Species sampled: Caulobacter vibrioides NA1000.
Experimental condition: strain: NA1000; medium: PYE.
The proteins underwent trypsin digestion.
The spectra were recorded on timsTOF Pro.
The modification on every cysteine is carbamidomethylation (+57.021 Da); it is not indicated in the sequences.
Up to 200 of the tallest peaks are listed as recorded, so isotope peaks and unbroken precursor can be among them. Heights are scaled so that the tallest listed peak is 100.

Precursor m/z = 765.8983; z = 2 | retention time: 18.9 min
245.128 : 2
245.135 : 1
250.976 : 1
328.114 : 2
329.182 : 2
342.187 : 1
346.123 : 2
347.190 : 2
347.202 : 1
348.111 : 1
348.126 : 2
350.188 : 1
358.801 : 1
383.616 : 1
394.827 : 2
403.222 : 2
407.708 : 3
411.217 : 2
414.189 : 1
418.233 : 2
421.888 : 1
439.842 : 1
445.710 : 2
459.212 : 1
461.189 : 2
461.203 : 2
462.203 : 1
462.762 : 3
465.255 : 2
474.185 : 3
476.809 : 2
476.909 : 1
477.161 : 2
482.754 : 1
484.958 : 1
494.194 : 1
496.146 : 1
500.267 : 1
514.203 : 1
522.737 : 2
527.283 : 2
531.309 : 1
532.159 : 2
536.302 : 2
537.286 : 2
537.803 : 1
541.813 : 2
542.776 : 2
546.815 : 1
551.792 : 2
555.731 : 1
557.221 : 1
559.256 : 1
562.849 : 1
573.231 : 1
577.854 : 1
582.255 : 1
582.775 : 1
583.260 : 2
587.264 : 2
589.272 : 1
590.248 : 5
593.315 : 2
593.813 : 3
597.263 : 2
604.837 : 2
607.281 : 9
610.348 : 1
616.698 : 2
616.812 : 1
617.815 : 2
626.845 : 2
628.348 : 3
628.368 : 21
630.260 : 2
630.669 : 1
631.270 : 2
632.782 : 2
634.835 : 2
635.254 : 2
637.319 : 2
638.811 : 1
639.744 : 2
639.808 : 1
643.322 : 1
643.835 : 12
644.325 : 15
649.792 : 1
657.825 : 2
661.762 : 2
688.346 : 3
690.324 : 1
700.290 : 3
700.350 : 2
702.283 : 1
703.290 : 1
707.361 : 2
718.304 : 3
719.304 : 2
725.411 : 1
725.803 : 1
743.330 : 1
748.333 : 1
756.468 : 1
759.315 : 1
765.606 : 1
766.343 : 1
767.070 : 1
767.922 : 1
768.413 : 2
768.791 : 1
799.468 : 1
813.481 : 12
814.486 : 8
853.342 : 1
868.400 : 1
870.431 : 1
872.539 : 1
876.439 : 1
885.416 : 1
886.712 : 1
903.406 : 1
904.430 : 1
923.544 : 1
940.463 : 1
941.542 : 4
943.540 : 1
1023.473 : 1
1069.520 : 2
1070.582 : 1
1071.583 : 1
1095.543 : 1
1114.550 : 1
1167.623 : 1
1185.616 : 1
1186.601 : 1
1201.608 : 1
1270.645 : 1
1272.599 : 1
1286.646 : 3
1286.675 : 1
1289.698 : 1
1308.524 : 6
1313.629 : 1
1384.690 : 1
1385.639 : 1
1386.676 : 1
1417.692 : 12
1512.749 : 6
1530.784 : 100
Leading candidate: LMTDEQGKPLAEAK
Estimated confidence: 99%
Formula: C65H111N17O23S; Calculated mass: 1529.7759 Da; Error: +4.0 ppm; Matched intensity: 56%; Source protein: Succinic semialdehyde dehydrogenase (CCNA_03242, A0A0H3CEE2); Organism: Caulobacter vibrioides; Residues whose order the peaks leave open: none
Annotation: 245.135: b2+, 328.114: TDE-H2O internal, 329.182: y3-H2O+, 346.123: TDE internal, 347.190: y3+, 418.233: y4+, 461.203: b4+, 462.762: y9-NH3++, 474.185: TDEQ internal, 477.161: MTDE internal, 527.283: y10-NH3++, 531.309: y5+, 590.248: b5+, 593.315: y11++, 593.813: y11++ isotope, 610.348: y6-H2O+, 628.368: y6+, 634.835: y12-H2O++, 643.835: y12++, 700.290: b6-H2O+, 700.350: y13-H2O++, 718.304: b6+, 719.304: b6+ isotope, 756.468: y7+, 813.481: y8+, 814.486: y8+ isotope, 885.416: b8-H2O+, 903.406: b8+, 923.544: y9-H2O+, 941.542: y9+, 1070.582: y10+, 1095.543: b10-H2O+, 1185.616: y11+, 1286.646: y12+, 1313.629: b12+, 1384.690: b13+, 1417.692: y13+, 1530.784: prec+